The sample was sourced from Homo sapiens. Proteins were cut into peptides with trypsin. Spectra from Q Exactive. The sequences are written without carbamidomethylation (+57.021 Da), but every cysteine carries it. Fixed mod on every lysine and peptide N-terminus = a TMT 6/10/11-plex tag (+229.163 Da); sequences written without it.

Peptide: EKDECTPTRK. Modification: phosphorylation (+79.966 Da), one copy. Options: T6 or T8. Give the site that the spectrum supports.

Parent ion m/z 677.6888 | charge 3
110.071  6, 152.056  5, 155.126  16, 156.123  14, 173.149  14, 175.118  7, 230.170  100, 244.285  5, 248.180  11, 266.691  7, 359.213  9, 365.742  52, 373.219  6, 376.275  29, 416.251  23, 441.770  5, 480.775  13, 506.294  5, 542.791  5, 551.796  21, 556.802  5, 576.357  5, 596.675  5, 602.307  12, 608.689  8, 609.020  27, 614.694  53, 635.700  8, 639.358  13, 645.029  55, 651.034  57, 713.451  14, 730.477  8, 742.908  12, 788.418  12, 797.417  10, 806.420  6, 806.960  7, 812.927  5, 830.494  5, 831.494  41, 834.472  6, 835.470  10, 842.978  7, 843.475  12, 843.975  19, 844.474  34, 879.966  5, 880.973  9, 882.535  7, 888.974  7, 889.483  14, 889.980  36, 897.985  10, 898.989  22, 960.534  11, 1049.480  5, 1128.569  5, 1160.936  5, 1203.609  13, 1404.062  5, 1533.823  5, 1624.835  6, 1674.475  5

Putting the modification on T6 matches y4++ at 365.742 and y4 at 730.477; putting it on T8 does not. The peptide is EKDECT[Phospho]PTRK, with the modification on T6.

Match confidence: 99%
Fragment matches: whole tag 230.17; y2++ 266.69; b1 359.21; y4++ 365.74; y1 376.28; b3++ 416.25; b4++ 480.78; y7-H3PO4++ 551.80; b6-H3PO4++ 602.31; precursor-H3PO4+++ 645.03; y4-NH3 713.45; y4 730.48; b3 831.49; b4 960.53; b6-H3PO4 1203.61